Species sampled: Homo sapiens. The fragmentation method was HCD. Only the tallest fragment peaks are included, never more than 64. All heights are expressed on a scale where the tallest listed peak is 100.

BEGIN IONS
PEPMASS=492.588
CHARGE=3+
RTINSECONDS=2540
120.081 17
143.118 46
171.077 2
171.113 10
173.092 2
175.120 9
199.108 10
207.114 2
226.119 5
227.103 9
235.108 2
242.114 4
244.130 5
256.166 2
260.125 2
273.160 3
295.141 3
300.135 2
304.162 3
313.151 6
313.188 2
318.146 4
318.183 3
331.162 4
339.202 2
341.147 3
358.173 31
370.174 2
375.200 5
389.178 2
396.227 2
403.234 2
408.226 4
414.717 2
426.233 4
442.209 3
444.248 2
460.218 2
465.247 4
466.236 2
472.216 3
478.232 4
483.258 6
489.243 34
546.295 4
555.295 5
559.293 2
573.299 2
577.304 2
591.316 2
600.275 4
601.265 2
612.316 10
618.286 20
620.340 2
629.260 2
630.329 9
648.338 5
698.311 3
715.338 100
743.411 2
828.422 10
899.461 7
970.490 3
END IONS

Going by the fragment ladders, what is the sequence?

The precursor sits at m/z 492.588 with charge 3+, so the neutral mass is 1474.742 Da.

For the y series, read from the C-terminus and start from water plus a proton (19.018):
y1 175.120: +156.102 = R
y2 304.162: +129.042 = E
y3 375.200: +71.038 = A
y4 489.243: +114.043 = N
y5 618.286: +129.043 = E
y6 715.338: +97.052 = P
y7 828.422: +113.084 = L/I
y8 899.461: +71.039 = A
y9 970.490: +71.029 = A
What remains between the final y ion and the whole peptide (MH+)? 505.26 = unidentified residues

b-ion series, N-terminus onward, starting at 1.007 (a proton):
b2 171.113: +170.106 = a gap, perhaps A + V, or G + L/I
b3 318.183: +147.070 = F
b ion 577.304: +259.121 = a gap, perhaps K + M
b ion 648.338: +71.034 = A

b 318.183 plus y 970.490 differs from the neutral mass plus two protons by 188.08 = a gap, perhaps S + T

Partial sequence: [170.106 Da]F[188.08 Da]AALPENAER. Any L could be I.

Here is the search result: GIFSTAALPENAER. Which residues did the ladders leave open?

170.106 = GI (calculated 170.106)
188.08 = ST (calculated 188.080)
Whole peptide: calculated 1474.742 Da, measured 1474.742.

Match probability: 99%
Fragment matches:
ion	m/z
imm F	120.081
a2	143.118
b2	171.113
internal-TA	173.092
y1	175.120
internal-PE-CO	199.108
internal-FS-CO	207.114
internal-TAA-H2O	226.119
internal-PE	227.103
internal-FS	235.108
internal-STA-H2O	242.114
internal-TAA	244.130
internal-AAL	256.166
internal-STA	260.125
y2	304.162
b3	318.183
internal-STAA	331.162
internal-PEN	341.147
y6^2	358.173
y3	375.200
y7^2	414.717
y4-NH3	472.216
y4	489.243
b6-H2O	559.293
b6	577.304
y5-H2O	600.275
y5-NH3	601.265
y5	618.286
a7	620.340
b7-H2O	630.329
b7	648.338
y6-NH3	698.311
y6	715.338
b8-H2O	743.411
y7	828.422
y8	899.461
y9	970.490